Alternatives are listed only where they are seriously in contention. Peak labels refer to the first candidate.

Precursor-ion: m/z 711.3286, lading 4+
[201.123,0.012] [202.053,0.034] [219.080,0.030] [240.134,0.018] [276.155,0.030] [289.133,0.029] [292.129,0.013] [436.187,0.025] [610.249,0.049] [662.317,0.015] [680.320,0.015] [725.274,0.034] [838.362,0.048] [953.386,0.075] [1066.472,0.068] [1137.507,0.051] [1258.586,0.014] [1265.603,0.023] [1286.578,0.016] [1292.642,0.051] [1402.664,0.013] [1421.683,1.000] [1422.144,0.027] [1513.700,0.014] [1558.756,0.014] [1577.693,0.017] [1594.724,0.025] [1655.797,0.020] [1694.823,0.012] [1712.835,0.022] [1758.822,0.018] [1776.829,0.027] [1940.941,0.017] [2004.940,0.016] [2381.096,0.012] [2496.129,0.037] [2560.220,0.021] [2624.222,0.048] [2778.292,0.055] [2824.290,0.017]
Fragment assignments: y2 at 276.16, y3 at 436.19, y5 at 610.25, y6 at 725.27, y7 at 838.36, y8 at 953.39, y9 at 1066.47, y10 at 1137.51, y11 at 1265.60, y14 at 1655.80, y20 at 2381.10, y21 at 2496.13, y22 at 2624.22, b2 at 219.08, b11 at 1286.58, b13 at 1577.69, b15 at 1776.83, b17 at 2004.94, y22-CH4SO at 2560.22, b6-CH4SO at 662.32, b13-CH4SO at 1513.70, b15-CH4SO at 1712.84, b15-H2O at 1758.82, b17-CH4SO at 1940.94, a11 at 1258.59
Proposed peptide: AM(+15.99)KDYTKAM(+15.99)DVYQKALDLDSSC(+57.02)KE
Assignment confidence: confident, 99%
Modified residues: oxidation on M2, oxidation on M9 and carbamidomethylation on C22
Explained intensity: 36%
Protein's organism: Homo sapiens
Observed mass: 2841.285 Da
Order not shown by the fragments: A1-M2, Y5-D10, Y12-Q13, K23-E24

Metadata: Species sampled: Homo sapiens. Experimental condition: strain: HEK 293T cells (expression host); material: purified recombinant Sgk3 protein; extract: GluC digest. The proteins were cleaved with Glu-C. The experiment used Q Exactive as its mass spectrometer. The software merged each recognised isotope cluster into one peak at charge 1.